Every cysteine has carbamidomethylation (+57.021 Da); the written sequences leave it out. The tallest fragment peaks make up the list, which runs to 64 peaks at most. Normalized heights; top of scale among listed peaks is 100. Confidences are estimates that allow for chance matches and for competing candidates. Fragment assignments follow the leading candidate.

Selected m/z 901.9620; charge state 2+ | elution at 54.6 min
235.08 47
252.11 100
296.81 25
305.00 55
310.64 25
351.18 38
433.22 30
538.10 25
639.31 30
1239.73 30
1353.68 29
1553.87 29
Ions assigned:
| m/z | ion |
|---|---|
| 252.11 | b_2 |
| 351.18 | b_3 |
| 1353.68 | b_12 |
| 235.08 | b_2-17 |
| 433.22 | b_4-17 |
Proposed peptide: NHVVFIADEVQTGFAR [possible]
Precursor neutral mass: 1801.909 Da

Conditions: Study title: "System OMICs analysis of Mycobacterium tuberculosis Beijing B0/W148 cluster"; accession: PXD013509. Species sampled: Mycobacterium tuberculosis. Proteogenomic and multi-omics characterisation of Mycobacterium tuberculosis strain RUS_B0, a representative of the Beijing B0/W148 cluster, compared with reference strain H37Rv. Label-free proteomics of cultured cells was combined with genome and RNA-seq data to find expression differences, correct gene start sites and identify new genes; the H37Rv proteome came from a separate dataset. Protease used: trypsin. Measurements were performed with Q Exactive as the instrument.